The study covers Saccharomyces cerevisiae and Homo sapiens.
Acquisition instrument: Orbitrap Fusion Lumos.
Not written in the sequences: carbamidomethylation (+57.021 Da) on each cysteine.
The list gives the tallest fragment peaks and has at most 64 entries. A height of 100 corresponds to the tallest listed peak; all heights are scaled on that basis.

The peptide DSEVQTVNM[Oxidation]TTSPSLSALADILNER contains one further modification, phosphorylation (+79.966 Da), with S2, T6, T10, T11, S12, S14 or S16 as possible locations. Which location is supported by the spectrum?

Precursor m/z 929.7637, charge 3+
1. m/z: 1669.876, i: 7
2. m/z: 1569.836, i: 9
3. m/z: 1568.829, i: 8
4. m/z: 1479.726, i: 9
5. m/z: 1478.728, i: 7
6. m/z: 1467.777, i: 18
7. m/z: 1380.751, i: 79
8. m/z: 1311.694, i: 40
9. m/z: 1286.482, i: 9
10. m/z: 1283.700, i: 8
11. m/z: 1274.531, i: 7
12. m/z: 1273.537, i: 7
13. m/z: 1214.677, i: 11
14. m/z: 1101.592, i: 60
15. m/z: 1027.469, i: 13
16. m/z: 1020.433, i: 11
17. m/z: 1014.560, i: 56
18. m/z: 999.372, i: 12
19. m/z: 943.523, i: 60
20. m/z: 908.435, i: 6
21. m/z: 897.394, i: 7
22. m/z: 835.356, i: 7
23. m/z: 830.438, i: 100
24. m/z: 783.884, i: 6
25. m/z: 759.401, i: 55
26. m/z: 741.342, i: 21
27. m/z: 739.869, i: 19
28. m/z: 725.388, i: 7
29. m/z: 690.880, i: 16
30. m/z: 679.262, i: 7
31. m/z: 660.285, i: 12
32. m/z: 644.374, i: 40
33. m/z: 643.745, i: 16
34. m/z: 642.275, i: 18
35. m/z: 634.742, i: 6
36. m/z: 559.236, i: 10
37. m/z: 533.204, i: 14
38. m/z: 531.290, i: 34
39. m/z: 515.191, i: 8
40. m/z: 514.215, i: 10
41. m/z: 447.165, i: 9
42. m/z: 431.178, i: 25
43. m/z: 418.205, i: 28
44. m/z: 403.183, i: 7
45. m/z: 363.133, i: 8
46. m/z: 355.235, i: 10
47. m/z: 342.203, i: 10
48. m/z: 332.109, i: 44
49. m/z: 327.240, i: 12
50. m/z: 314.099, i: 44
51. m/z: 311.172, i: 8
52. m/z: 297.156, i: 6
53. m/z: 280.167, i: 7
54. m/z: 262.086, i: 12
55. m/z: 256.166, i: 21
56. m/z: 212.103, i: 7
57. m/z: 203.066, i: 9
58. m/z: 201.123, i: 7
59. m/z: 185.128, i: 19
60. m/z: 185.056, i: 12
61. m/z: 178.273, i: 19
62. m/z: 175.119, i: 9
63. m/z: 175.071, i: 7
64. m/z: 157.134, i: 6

Putting the modification on S14 matches y13^2 at 739.869 and y13 at 1478.728; putting it on S12 does not. Modification at S14 explains y10 at 1101.592 and y11 at 1214.677; modification at S16 does not. Looking at y13^2 at 739.869 and y13 at 1478.728, the match is with S14, not with T11. Site assignment: S14 (DSEVQTVNM[Oxidation]TTSPS[Phospho]LSALADILNER).

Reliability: 99%
Ions assigned: [(157.134, "int(AL-28)"), (175.071, "a2"), (175.119, "y1"), (185.056, "b2-18"), (185.128, "int(AL)"), (201.123, "int(TV)"), (203.066, "b2"), (256.166, "int(ALA)"), (262.086, "int(NM[Oxidation])"), (314.099, "b3-18"), (332.109, "b3"), (342.203, "int(DIL)"), (363.133, "int(NM[Oxidation]T)"), (403.183, "a4"), (418.205, "y3"), (431.178, "b4"), (531.290, "y4"), (559.236, "b5"), (642.275, "b6-18"), (644.374, "y5"), (660.285, "b6"), (690.880, "y13-98^2"), (739.869, "y13^2"), (741.342, "b7-18"), (759.401, "y6"), (830.438, "y7"), (908.435, "prec-64^3"), (943.523, "y8"), (1014.560, "y9"), (1020.433, "b9"), (1101.592, "y10"), (1214.677, "y11"), (1283.700, "y12-98"), (1380.751, "y13-98"), (1467.777, "y14-98"), (1478.728, "y13"), (1479.726, "y13+i"), (1568.829, "y15-98"), (1569.836, "y15-98+i"), (1669.876, "y16-98")]